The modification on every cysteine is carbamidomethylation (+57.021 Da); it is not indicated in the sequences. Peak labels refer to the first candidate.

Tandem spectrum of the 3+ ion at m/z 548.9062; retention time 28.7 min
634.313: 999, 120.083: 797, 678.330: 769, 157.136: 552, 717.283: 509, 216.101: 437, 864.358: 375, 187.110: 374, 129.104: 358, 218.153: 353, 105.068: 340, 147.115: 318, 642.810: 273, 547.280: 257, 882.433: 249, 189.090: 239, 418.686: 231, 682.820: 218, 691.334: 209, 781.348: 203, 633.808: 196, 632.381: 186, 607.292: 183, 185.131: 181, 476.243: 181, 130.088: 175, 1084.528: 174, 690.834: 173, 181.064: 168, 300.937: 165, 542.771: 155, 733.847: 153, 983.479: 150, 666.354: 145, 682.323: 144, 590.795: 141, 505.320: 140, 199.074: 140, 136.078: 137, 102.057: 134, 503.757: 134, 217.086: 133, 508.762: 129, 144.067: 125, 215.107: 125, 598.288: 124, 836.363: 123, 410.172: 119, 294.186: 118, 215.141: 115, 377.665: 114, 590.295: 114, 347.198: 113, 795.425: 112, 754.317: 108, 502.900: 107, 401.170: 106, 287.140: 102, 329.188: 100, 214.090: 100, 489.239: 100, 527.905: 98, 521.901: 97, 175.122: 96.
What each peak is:
  147.115 y1 +K
  218.153 y2 +A
  347.198 y3 +E
  476.243 y4 +E
  547.280 y5 +A
  634.313 y6 +S
  781.348 y7 +M[+15.9949]
  217.086 b2 +DT
  717.283 b6
  864.358 b7 +F
  129.104 y1-H2O
  130.088 y1-NH3
  329.188 y3-H2O
  199.074 b2-H2O
  189.090 a2
  836.363 a7
  401.170 int(AEEA)
  102.057 imm E
  120.083 imm F
ID: DTDRDNFM[+15.9949]SAEEAK
How sure: 0.99
Mods: oxidation on M8
Protein: ATP-dependent Clp protease proteolytic subunit (clpP, A0A2R7ZYR3)
Protein's organism: Carnobacterium divergens

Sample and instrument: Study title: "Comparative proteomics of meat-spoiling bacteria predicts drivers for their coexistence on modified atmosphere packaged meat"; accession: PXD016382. Experimental condition: material: bacterial cells; medium: meat simulation medium; time: exponential growth phase. Cleavage enzyme: trypsin. Instrument used: Q Exactive HF-X. Fragmentation used: HCD.